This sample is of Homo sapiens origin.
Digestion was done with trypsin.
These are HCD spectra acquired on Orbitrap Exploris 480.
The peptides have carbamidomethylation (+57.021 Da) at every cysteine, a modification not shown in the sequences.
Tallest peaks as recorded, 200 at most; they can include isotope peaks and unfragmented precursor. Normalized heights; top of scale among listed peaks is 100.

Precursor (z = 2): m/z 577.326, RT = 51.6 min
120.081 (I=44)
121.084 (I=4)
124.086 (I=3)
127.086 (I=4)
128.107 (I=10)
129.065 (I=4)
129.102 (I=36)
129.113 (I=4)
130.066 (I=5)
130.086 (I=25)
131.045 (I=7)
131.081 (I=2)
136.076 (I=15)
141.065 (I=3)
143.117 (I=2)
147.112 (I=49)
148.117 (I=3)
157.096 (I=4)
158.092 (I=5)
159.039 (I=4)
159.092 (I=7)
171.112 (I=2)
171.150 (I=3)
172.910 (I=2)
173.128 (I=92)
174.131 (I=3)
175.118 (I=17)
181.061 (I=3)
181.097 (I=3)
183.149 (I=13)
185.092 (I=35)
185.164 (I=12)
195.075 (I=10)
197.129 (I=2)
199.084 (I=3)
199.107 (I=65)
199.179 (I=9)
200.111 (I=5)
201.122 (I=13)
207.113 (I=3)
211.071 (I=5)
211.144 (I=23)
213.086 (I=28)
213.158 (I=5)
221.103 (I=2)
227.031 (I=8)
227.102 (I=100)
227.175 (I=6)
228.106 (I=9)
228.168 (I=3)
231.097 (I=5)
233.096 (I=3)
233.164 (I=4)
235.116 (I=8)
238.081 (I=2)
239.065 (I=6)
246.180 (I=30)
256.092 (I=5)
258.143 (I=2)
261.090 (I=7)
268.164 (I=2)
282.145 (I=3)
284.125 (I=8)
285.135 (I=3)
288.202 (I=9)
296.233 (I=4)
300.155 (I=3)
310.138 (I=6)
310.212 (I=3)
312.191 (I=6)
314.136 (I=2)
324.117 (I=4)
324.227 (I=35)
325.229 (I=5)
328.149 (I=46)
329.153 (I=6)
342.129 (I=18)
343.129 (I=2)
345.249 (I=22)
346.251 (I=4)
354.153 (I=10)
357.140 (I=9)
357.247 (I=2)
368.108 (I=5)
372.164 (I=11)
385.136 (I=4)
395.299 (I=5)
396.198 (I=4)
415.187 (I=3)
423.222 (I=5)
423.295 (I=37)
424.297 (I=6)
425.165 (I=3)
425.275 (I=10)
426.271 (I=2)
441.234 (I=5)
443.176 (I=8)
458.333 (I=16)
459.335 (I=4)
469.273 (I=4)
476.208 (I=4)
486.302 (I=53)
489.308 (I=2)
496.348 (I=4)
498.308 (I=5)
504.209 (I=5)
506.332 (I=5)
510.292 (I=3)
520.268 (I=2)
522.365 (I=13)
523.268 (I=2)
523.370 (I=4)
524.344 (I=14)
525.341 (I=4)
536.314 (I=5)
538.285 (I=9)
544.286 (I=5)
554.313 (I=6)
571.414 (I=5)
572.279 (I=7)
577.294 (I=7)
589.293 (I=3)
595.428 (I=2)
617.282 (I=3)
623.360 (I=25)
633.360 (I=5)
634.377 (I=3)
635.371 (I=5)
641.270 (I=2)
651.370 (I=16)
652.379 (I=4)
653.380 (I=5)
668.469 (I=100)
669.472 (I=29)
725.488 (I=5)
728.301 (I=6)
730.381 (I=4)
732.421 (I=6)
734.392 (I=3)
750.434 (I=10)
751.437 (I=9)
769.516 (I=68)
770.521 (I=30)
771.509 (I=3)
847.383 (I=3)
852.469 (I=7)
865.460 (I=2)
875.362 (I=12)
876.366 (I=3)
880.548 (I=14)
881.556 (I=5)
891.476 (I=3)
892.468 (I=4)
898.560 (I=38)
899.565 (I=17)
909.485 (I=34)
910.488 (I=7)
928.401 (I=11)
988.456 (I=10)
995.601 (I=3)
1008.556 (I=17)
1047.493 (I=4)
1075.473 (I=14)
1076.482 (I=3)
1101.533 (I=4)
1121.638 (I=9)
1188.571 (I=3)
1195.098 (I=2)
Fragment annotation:
147.112	y1 +K
246.180	y2 +V
345.249	y3 +V
458.333	y4 +I
571.414	y5 +I
668.469	y6 +P
769.516	y7 +T
898.560	y8 +E
498.308	y9++ +P
159.039	b1 +[+43.0058]-D
256.092	b2 +P
385.136	b3 +E
129.102	y1-H2O
130.086	y1-NH3
228.168	y2-H2O
880.548	y8-H2O
489.308	y9-H2O++
238.081	b2-H2O
131.045	a1
357.140	a3
310.138	int. PET-H2O
312.191	int. TPI
324.227	int. PII
328.149	int. PET
423.295	int. PIIV
425.275	int. TPII
441.234	int. ETPI
522.365	int. PIIVV
538.285	int. PETPI
651.370	int. PETPII
148.117	y1 13C
325.229	int. PII 13C
329.153	int. PET 13C
346.251	y3 13C
424.297	int. PIIV 13C
459.335	y4 13C
523.370	int. PIIVV 13C
652.379	int. PETPII 13C
669.472	y6 13C
770.521	y7 13C
881.556	y8-H2O 13C
899.565	y8 13C
Putative peptide: [+43.0058]-DPETPIIVVK 0.80
Neutral mass: 1152.637 Da